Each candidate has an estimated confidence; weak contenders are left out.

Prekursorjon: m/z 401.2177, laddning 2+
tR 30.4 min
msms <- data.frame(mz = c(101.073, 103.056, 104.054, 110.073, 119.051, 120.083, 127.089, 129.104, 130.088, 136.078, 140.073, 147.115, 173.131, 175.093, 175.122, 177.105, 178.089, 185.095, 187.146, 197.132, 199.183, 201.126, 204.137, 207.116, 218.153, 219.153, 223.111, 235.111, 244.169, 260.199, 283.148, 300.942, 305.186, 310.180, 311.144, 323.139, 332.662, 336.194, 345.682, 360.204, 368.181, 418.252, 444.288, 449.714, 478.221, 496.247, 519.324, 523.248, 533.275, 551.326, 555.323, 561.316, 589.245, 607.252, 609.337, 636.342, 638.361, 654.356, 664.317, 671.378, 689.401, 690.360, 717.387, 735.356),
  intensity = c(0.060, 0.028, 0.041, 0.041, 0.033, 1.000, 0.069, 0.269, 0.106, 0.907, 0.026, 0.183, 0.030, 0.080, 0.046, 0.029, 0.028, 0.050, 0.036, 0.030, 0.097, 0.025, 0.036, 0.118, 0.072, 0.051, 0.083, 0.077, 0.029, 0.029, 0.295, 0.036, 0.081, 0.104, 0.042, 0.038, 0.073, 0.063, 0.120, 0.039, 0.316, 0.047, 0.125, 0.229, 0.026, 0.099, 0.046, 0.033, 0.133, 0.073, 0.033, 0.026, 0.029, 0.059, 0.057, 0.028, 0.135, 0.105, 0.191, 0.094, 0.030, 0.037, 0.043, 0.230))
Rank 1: YSGFSIK
Estimated confidence: 0.95
Formula: C38H56N8O11
Precursor error: +17.4 ppm
Intensity explained: 37%
Backbone bonds with an ion: 4 of 6
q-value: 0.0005
Order taken from the database: G3-S5
Peak identities: imm F (120.083), imm Y (136.078), y1+ (147.115), y6+ (638.361), y1-NH3+ (130.088), a2+ (223.111), y5+ (551.326), y2+ (260.199)

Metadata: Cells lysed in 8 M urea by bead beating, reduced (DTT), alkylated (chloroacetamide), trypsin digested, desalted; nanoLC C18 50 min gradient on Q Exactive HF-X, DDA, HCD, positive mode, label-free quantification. Sample conditions: material: bacterial cells; medium: meat simulation medium; time: exponential growth phase. Enzymatic digestion was performed using trypsin. The peptide ions were fragmented by HCD; the mass spectrometer was Q Exactive HF-X.